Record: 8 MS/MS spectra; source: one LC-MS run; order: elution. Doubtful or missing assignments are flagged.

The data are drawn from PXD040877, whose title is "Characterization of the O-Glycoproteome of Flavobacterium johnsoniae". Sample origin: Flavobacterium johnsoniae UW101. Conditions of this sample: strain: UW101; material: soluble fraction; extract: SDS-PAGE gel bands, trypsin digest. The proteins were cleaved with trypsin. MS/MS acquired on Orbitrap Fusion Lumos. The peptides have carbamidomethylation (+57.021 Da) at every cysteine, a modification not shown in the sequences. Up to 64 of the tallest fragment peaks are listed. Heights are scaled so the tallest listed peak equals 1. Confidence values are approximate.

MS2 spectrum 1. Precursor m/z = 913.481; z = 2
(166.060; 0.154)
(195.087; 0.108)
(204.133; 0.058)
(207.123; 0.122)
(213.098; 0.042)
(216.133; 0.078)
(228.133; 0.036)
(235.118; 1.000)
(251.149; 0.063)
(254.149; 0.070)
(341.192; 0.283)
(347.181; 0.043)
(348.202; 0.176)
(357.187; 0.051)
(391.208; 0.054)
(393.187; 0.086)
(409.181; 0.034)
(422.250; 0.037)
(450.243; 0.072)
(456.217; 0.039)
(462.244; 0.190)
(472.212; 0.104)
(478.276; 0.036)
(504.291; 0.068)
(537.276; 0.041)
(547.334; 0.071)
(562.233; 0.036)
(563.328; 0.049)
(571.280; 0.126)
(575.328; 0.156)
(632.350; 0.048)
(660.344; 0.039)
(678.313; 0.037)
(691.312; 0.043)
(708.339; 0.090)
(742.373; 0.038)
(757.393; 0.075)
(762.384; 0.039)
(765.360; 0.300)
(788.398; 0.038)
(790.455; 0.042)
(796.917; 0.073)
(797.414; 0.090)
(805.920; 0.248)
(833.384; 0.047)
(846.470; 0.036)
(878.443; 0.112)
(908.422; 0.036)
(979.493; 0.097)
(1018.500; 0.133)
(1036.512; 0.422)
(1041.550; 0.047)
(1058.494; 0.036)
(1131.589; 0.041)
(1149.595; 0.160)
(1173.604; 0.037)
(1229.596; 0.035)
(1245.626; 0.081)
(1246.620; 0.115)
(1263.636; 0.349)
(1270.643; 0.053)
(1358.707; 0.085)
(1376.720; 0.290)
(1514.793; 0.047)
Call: SKPHLNIGTIGHVDH(ox)GK
Estimated confidence: 0.60
Other contenders: SKPHLNIGTIGH(ox)VDHGK (0.10)
The doubt is over which residue is modified.
Interpreted peaks for the first candidate:
- 195.087: int. GH
- 204.133: y2
- 207.123: int. PH-CO
- 216.133: b2
- 228.133: int. LN
- 235.118: int. PH
- 251.149: int. HL
- 348.202: int. PHL
- 357.187: y3
- 409.181: int. GHVD
- 422.250: a4
- 450.243: b4
- 462.244: int. PHLN
- 472.212: y4
- 478.276: int. HLNI
- 563.328: b5
- 571.280: y5
- 575.328: int. PHLNI
- 632.350: int. PHLNIG
- 660.344: b6-NH3
- 691.312: y6-NH3
- 708.339: y6
- 757.393: y14^2
- 765.360: y7
- 790.455: b7
- 796.917: y15-H2O^2
- 797.414: y15-H2O^2 13C
- 805.920: y15^2
- 878.443: y8
- 979.493: y9
- 1018.500: y10-H2O
- 1036.512: y10
- 1131.589: y11-H2O
- 1149.595: y11
- 1245.626: y12-H2O
- 1246.620: y12-NH3
- 1263.636: y12
- 1358.707: y13-H2O
- 1376.720: y13

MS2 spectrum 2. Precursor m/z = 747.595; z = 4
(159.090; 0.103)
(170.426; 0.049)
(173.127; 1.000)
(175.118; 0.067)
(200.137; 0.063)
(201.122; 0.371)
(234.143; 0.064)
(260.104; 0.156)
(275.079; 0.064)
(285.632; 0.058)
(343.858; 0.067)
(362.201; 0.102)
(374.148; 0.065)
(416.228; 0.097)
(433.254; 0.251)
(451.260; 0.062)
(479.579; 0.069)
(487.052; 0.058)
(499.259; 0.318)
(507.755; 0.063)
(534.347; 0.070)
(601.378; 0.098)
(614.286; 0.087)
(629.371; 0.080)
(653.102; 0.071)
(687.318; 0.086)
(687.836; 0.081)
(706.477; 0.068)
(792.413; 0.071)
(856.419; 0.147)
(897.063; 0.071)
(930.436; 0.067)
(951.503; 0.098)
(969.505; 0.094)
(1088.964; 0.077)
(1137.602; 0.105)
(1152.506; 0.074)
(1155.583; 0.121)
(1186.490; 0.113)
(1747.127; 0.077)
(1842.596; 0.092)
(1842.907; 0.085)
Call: TVVCNIGHFDNEIDM(ox)AWLNKN(deam)HGASK
Estimated confidence: 0.85
Chemical formula: C128H195N37O42S2 | Monoisotopic mass: 2986.3702 Da | Protein match: Adenosylhomocysteinase (ahcY, A5FJK3) | Species: Flavobacterium johnsoniae
Interpreted peaks:
- 159.090: imm W
- 173.127: a2
- 201.122: b2
- 234.143: y2
- 260.104: int. VC
- 275.079: int. CN
- 362.201: y4
- 374.148: int. VCN
- 499.259: y5
- 614.286: y6
- 856.419: y8
- 969.505: y9
- 1155.583: y10

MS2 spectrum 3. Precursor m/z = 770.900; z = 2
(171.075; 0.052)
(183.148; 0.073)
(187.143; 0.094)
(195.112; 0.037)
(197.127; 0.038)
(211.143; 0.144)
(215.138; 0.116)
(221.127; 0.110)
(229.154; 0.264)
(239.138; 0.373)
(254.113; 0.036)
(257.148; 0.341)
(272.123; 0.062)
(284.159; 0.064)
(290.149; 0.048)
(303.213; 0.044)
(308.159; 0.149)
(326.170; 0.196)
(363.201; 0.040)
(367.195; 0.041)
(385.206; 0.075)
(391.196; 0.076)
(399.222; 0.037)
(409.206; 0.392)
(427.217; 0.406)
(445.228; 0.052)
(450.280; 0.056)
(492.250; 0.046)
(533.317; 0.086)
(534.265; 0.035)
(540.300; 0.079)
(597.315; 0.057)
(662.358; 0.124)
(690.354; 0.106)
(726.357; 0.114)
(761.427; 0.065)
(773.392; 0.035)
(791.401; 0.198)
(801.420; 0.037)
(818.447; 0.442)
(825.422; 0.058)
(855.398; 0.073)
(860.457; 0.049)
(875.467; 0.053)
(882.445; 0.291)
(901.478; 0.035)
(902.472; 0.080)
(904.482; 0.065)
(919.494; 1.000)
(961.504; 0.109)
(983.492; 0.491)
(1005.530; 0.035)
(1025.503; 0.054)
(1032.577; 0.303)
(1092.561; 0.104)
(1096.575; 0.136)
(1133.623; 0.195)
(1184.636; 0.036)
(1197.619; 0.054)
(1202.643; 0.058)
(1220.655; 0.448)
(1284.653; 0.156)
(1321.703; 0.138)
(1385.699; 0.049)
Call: (ac)-LTSTITGVEM(ox)FRK
Estimated confidence: 0.90
Chemical formula: C67H113N17O22S | Monoisotopic mass: 1539.7967 Da | Protein match: Elongation factor Tu (tuf, A5FIJ9) | Species: Flavobacterium johnsoniae
Interpreted peaks:
- 229.154: a2
- 239.138: b2-H2O
- 257.148: b2
- 303.213: y2
- 326.170: b3-H2O
- 427.217: b4-H2O
- 445.228: b4
- 450.280: y3
- 492.250: y8^2
- 533.317: y4-CH4SO
- 540.300: b5-H2O
- 597.315: y4
- 662.358: y5-CH4SO
- 726.357: y5
- 761.427: y6-CH4SO
- 818.447: y7-CH4SO
- 825.422: y6
- 882.445: y7
- 919.494: y8-CH4SO
- 983.492: y8
- 1032.577: y9-CH4SO
- 1096.575: y9
- 1133.623: y10-CH4SO
- 1197.619: y10
- 1220.655: y11-CH4SO
- 1284.653: y11
- 1321.703: y12-CH4SO
- 1385.699: y12

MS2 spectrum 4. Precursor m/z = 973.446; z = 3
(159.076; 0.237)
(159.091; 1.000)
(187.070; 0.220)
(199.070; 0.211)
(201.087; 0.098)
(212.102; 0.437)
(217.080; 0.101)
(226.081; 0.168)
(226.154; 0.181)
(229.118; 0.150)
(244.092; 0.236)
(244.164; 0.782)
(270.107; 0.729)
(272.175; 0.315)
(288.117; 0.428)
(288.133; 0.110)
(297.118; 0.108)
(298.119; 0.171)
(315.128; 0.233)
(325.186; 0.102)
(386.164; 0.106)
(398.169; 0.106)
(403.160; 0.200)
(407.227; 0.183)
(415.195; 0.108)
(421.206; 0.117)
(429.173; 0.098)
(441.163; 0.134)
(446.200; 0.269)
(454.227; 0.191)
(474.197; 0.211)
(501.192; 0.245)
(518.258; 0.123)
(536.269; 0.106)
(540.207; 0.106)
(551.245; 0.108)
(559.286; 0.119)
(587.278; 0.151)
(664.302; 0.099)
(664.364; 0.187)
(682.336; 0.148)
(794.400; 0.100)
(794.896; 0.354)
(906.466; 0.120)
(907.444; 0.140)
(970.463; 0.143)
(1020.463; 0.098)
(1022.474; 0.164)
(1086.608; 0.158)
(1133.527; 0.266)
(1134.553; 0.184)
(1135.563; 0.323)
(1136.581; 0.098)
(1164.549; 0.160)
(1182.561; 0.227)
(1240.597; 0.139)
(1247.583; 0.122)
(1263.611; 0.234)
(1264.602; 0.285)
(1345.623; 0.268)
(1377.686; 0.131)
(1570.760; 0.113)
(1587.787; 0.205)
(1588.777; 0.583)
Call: ASEWIDAENAQDPNIELDQN(deam)KEYPK
Estimated confidence: 0.90
Other contenders: ASEWIDAENAQDPNIELDQ(deam)NKEYPK (0.10)
The doubt is over which residue is modified.
Chemical formula: C126H188N32O48 | Monoisotopic mass: 2917.3254 Da | Protein match: DUF4202 domain-containing protein (Fjoh_4626, A5FAZ1) | Species: Flavobacterium johnsoniae
Interpreted peaks for the first candidate:
- 159.076: b2
- 159.091: imm W
- 187.070: int. DA
- 199.070: int. SE-H2O
- 201.087: int. AE
- 212.102: int. PN
- 217.080: int. SE
- 226.081: int. EN-H2O
- 226.154: y2-H2O
- 229.118: int. ID
- 244.092: int. EN
- 244.164: y2
- 270.107: b3-H2O
- 288.117: b3
- 297.118: int. AEN-H2O
- 315.128: int. AEN
- 325.186: int. PNI
- 386.164: int. AENA
- 403.160: int. SEW
- 407.227: y3
- 415.195: int. WID
- 421.206: int. KEY
- 429.173: int. NAQD
- 446.200: a4
- 454.227: y7^2
- 474.197: b4
- 518.258: y4-H2O
- 536.269: y4
- 559.286: a5
- 587.278: b5
- 664.364: y5
- 682.336: int. PNIELD
- 794.896: y13^2
- 907.444: y7
- 1022.474: y8
- 1135.563: y9
- 1247.583: y10-NH3
- 1264.602: y10
- 1377.686: y11
- 1570.760: y13-H2O
- 1588.777: y13

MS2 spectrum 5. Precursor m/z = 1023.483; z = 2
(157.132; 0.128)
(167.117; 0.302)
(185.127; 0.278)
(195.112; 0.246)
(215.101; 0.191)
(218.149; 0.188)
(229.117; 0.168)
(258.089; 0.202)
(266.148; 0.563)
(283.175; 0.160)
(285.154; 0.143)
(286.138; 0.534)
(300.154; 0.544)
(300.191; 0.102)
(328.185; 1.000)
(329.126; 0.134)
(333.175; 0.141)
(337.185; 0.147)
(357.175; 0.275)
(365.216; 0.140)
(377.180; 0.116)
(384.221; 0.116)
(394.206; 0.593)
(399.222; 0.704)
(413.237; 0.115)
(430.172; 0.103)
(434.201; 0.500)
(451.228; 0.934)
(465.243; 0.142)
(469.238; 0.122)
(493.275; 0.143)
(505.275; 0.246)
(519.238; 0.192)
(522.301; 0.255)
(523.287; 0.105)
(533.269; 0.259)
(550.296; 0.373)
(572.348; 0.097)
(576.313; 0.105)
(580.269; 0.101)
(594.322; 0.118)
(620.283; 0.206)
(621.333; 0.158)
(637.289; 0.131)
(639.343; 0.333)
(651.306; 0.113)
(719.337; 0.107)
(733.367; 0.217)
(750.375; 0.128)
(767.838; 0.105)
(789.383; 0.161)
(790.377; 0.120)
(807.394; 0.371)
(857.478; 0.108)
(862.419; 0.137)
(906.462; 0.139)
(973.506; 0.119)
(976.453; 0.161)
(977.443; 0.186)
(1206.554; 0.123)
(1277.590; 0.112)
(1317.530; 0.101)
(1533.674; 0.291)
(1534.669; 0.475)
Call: VDIAIPCATQN(deam)ELTGEDAK
Estimated confidence: 0.75
Other contenders: VDIAIPCATQ(deam)NELTGEDAK (0.20)
The doubt is over which residue is modified.
Protein match: Glutamate dehydrogenase (Fjoh_0708, A5FM33) | Species: Flavobacterium johnsoniae
Interpreted peaks for the first candidate:
- 215.101: b2
- 218.149: y2
- 300.154: int. DIA
- 300.191: a3
- 328.185: b3
- 329.126: int. PCA
- 333.175: y3
- 399.222: b4
- 413.237: int. DIAI
- 430.172: int. PCAT
- 519.238: y5
- 620.283: y6
- 733.367: y7
- 767.838: y14^2
- 862.419: y8
- 977.443: y9
- 1206.554: y11
- 1277.590: y12
- 1534.669: y14

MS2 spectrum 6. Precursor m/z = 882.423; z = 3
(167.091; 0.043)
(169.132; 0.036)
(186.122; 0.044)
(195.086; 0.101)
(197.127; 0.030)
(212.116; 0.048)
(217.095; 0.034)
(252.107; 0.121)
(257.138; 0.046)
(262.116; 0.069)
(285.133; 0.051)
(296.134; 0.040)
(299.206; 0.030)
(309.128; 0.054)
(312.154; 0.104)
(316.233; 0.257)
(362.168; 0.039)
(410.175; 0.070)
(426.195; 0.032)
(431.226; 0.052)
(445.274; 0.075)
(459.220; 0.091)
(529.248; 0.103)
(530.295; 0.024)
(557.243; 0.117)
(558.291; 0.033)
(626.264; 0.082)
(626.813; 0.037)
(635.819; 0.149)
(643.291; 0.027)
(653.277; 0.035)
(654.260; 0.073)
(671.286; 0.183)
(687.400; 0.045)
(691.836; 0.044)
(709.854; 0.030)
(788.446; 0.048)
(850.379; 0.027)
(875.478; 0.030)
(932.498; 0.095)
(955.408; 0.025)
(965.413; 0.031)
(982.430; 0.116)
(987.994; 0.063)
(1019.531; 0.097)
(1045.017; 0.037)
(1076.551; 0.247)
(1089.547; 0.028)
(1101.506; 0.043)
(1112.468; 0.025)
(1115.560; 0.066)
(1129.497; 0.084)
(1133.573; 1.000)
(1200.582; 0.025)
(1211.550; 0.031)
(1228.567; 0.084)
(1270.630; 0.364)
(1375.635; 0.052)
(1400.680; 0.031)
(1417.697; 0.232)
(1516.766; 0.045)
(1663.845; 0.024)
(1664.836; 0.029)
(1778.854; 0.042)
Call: FNTGHNPVDFVFHGGSGSTLEEIR(me2)
Estimated confidence: 0.90
Chemical formula: C118H173N33O37 | Monoisotopic mass: 2644.2670 Da | Protein match: Fructose-bisphosphate aldolase (Fjoh_1463, A5FJW7) | Species: Flavobacterium johnsoniae
Interpreted peaks:
- 167.091: int. GH-CO
- 169.132: int. PV-CO
- 186.122: y1-NH3
- 195.086: int. GH
- 197.127: int. PV
- 252.107: int. HN
- 257.138: int. FH-CO
- 262.116: b2
- 285.133: int. FH
- 296.134: int. TGH
- 299.206: y2-NH3
- 309.128: int. GHN
- 312.154: int. PVD
- 316.233: y2
- 362.168: int. VDF
- 410.175: int. NTGH
- 426.195: int. NPVD
- 445.274: y3
- 459.220: int. PVDF
- 529.248: a5
- 557.243: b5
- 558.291: y11-H2O^2
- 626.813: y12-H2O^2
- 635.819: y12^2
- 643.291: a6
- 653.277: b6-H2O
- 654.260: b6-NH3
- 671.286: b6
- 687.400: y5
- 788.446: y6
- 850.379: b8-NH3
- 875.478: y7
- 932.498: y8
- 965.413: b9-NH3
- 982.430: b9
- 987.994: y18^2
- 1019.531: y9
- 1045.017: y19^2
- 1076.551: y10
- 1101.506: a10
- 1112.468: b10-NH3
- 1115.560: y11-H2O
- 1129.497: b10
- 1133.573: y11
- 1211.550: b11-NH3
- 1228.567: b11
- 1270.630: y12
- 1375.635: b12
- 1400.680: y13-NH3
- 1417.697: y13
- 1516.766: y14
- 1663.845: y15
- 1664.836: y15 13C
- 1778.854: y16

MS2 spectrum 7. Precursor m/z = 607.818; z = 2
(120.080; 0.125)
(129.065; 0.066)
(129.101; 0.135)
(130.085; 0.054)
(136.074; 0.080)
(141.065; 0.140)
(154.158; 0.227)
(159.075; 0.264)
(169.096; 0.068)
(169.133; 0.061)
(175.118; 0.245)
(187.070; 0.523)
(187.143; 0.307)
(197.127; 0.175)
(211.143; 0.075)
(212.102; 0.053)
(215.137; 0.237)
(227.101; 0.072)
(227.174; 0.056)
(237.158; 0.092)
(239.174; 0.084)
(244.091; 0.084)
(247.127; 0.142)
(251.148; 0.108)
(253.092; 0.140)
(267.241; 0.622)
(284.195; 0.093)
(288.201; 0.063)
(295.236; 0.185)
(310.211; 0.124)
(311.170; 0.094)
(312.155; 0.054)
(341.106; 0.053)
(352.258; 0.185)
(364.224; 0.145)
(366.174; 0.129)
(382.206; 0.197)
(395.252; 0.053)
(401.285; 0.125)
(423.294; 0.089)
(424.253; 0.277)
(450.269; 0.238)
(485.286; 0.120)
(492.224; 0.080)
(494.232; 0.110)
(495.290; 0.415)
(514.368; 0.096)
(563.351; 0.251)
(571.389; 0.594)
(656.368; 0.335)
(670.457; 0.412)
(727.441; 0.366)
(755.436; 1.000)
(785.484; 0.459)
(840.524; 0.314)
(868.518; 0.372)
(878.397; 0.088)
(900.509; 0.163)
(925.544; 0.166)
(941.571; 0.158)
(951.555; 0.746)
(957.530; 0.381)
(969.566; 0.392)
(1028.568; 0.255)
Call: GEAGDN(deam)VGLLLR
Estimated confidence: 0.99
Chemical formula: C51H87N15O19 | Monoisotopic mass: 1213.6303 Da | Protein match: Elongation factor Tu (tuf, A5FIJ9) | Species: Flavobacterium johnsoniae
Interpreted peaks:
- 159.075: a2
- 175.118: y1
- 187.070: b2
- 244.091: int. AGD
- 284.195: int. GLL
- 288.201: y2
- 401.285: y3
- 514.368: y4
- 571.389: y5
- 670.457: y6
- 785.484: y7
- 900.509: y8
- 957.530: y9
- 1028.568: y10

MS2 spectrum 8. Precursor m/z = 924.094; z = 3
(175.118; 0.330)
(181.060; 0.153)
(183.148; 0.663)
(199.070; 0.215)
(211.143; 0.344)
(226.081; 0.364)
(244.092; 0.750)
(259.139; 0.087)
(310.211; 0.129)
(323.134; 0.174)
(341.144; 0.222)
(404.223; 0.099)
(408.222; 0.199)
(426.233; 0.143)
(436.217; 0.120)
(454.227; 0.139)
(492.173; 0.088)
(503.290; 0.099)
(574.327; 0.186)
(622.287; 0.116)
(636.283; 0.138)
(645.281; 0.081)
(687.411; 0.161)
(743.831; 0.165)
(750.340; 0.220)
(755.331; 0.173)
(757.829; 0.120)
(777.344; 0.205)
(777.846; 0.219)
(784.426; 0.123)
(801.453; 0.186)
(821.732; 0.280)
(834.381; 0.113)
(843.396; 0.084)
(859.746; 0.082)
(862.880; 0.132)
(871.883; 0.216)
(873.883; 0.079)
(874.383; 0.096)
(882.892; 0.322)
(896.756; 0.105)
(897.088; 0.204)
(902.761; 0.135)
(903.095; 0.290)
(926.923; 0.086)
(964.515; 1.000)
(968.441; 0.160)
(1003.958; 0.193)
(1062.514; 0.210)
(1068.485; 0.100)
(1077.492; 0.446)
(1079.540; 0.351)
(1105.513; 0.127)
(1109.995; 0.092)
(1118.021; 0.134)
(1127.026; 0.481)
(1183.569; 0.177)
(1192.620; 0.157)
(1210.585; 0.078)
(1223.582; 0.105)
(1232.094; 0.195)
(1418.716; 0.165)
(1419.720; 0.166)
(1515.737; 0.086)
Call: ENPIVFAM(ox)ANPNPEIDYNLAVQTR + a calcium ion in place of two protons (+37.947 Da) (site open)
Estimated confidence: 0.90
Interpreted peaks:
- 175.118: y1
- 183.148: int. PI-CO
- 211.143: int. PI
- 226.081: b2-H2O
- 244.092: b2
- 259.139: y2-NH3
- 310.211: int. PIV
- 323.134: b3-H2O
- 341.144: b3
- 404.223: y3
- 426.233: a4
- 436.217: b4-H2O
- 454.227: b4
- 492.173: int. NPE(ca)I
- 503.290: y4
- 574.327: y5
- 687.411: y6
- 777.344: y13-NH3^2
- 777.846: y13-NH3^2 13C
- 784.426: y7-NH3
- 801.453: y7
- 834.381: y14^2
- 882.892: y15-NH3^2
- 902.761: precursor-CH4SO^3
- 903.095: precursor-CH4SO^3 13C
- 926.923: y16^2
- 964.515: y8
- 1062.514: y9-NH3
- 1079.540: y9
- 1192.620: y10